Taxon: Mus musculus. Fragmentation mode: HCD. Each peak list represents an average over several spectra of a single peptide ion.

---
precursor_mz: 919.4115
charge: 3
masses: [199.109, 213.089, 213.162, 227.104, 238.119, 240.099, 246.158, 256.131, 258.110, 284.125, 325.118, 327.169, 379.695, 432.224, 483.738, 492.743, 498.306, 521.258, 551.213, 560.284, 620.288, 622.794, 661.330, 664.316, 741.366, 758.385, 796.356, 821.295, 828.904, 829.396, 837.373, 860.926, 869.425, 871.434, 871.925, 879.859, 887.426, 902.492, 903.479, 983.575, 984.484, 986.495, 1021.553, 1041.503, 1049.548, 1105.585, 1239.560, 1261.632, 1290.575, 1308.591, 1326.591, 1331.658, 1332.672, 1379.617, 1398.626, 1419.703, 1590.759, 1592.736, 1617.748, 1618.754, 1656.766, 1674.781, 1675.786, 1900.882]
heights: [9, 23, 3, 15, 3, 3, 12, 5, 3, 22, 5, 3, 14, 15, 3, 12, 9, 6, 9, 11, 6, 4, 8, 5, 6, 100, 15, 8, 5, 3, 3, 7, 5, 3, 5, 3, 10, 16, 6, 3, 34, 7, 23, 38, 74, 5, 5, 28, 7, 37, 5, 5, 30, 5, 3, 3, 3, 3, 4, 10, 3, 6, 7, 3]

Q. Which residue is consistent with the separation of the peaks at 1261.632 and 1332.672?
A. Gap 71.040: alanine (A), residue mass 71.037.

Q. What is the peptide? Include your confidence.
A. IVERPYSGFPDASS[Phospho]EGPEPTQGEAR (95%)

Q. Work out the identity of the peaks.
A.
758.385  y(7)
1049.548  b(9)
1041.503  y(10)
984.484  y(9)
1332.672  b(12)
1261.632  b(11)
213.089  internal PD
1021.553  a(9)
284.125  internal PDA
432.224  y(4)
227.104  internal PE
379.695  y(7) 2+
246.158  y(2)
492.743  y(9) 2+
560.284  y(5)
887.426  y(8)
498.306  b(4)
199.109  internal PT
661.330  y(6)
1675.786  b(16)-H3PO4 iso1
521.258  y(10) 2+
620.288  y(12)-H3PO4 2+
1674.781  b(16)-H3PO4
741.366  y(7)-NH3
869.425  y(8)-H2O
1326.591  y(13)-H3PO4
1239.560  y(12)-H3PO4
1617.748  b(15)-H3PO4
213.162  b(2)
483.738  y(9)-H2O 2+
1900.882  b(18)-H3PO4
240.099  internal GEA-H2O
327.169  internal PTQ
258.110  internal GEA
1419.703  b(13)

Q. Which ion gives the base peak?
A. The ion y(7) gives the peak at m/z 758.385; it corresponds to the last 7 residues (PTQGEAR), charge 1+.

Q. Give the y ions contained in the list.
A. y2, y4, y5, y6, y7, y8, y9 and y10.

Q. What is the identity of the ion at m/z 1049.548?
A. The peak at m/z 1049.548 is the ion b(9), which here means the first 9 residues (IVERPYSGF), charge 1+.